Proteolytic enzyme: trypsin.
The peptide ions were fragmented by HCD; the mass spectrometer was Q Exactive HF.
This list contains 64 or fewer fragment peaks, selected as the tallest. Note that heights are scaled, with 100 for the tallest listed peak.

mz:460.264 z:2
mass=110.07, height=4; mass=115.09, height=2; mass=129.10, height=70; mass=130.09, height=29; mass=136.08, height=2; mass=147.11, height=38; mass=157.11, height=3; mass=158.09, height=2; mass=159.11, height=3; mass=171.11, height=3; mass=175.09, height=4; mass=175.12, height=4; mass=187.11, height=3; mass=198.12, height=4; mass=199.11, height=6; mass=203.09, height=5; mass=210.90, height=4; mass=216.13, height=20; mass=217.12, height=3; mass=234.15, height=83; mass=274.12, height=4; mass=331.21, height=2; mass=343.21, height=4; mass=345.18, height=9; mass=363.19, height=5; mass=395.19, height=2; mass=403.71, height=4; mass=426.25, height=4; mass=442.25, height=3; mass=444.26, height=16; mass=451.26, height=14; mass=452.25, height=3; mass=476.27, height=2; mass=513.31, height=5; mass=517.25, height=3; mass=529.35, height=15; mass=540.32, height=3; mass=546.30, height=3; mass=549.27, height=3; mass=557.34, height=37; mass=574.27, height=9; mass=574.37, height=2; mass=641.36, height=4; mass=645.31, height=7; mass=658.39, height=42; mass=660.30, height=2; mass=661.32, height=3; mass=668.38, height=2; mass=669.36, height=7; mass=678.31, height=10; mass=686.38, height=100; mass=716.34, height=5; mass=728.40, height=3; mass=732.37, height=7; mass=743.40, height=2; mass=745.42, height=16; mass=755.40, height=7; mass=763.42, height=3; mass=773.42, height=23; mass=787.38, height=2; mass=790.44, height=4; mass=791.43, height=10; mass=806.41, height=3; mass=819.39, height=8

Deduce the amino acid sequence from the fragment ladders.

Precursor m/z 460.264 at 2+ works out to 918.513 Da neutral mass.

Starting from water plus a proton (19.018), the y series reads from the C-terminus:
y1 147.11: +128.09 = K
y2 234.15: +87.04 = S
y3 363.19: +129.04 = E
y4 476.27: +113.08 = L/I
y 763.42: +287.15 = a gap that fits M + R (order open)
Between the last y ion and the whole peptide (MH+): 156.10 = R

b ladder from the N-terminus, baseline proton = 1.007:
b 343.21: +342.20 = a gap that this step does not resolve
b 444.26: +101.05 = T
b 557.34: +113.08 = L/I
b 686.38: +129.04 = E
b 773.42: +87.04 = S
Subtracting water and the last b ion from MH+: 128.09 = K

Joining the ladders at b 343.21 and y 763.42: 186.10 = a gap that fits S + V (order open)

Partial sequence: R[gap 186.10]TLESK. Each L may be isoleucine.

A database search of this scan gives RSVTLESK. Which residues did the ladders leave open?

SV weighs 186.100, for the gap of 186.10.
Peptide mass: 918.513 Da (calculated).

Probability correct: 99%
Explained peaks:
- 129.10: y1-H2O
- 130.09: y1-NH3
- 147.11: y1
- 159.11: internal SV-CO
- 187.11: internal SV
- 216.13: y2-H2O
- 217.12: y2-NH3
- 234.15: y2
- 343.21: b3
- 345.18: y3-H2O
- 363.19: y3
- 426.25: b4-H2O
- 444.26: b4
- 451.26: p-H2O++
- 476.27: y4
- 529.35: a5
- 540.32: b5-NH3
- 557.34: b5
- 658.39: a6
- 668.38: b6-H2O
- 669.36: b6-NH3
- 686.38: b6
- 745.42: a7
- 755.40: b7-H2O
- 763.42: y7
- 773.42: b7